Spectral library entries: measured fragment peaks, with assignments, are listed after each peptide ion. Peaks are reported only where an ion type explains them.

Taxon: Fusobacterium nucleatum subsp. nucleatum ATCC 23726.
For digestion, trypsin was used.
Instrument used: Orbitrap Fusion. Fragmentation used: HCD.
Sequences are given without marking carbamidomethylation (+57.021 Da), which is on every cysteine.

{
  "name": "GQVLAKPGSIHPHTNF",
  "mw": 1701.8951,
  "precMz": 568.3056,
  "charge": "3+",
  "peaks": [[158.093, 0.039, "a2"], [166.087, 0.085, "y1"], [169.061, 0.353, "b2-17"], [185.165, 0.093, "internal VL-28"], [186.088, 1.000, "b2"], [200.140, 0.401, "internal AK"], [213.160, 0.146, "internal VL"], [216.098, 0.049, "internal TN"], [235.120, 0.186, "internal HP"], [263.104, 0.040, "y2-17"], [268.132, 0.047, "b3-17"], [280.129, 0.047, "y2"], [284.199, 0.049, "internal VLA"], [285.157, 0.254, "b3"], [450.215, 0.045, "internal PHTN"], [492.260, 0.225, "internal PGSIH"], [500.232, 0.039, "y4-18"], [518.245, 0.086, "y4"], [544.772, 0.035, "y10-18(2+)"], [545.271, 0.067, "y10-17(2+)"], [553.776, 0.162, "y10(2+)"], [589.313, 0.034, "internal PGSIHP"], [597.286, 0.115, "y5-18"], [598.277, 0.060, "y5-17"], [608.819, 0.037, "y11-18(2+)"], [615.294, 0.376, "y5"], [617.827, 0.070, "y11(2+)"], [653.361, 0.053, "b13-17(2+)"], [709.888, 0.053, "y13(2+)"], [710.388, 0.061, "y13(2+) M+1"], [734.341, 0.068, "y6-18"], [752.360, 0.035, "y6"], [759.416, 0.047, "y14(2+)"], [1009.496, 0.070, "y9"], [1089.536, 0.112, "y10-17"], [1106.542, 0.590, "y10"]]
}
Estimated confidence: 0.99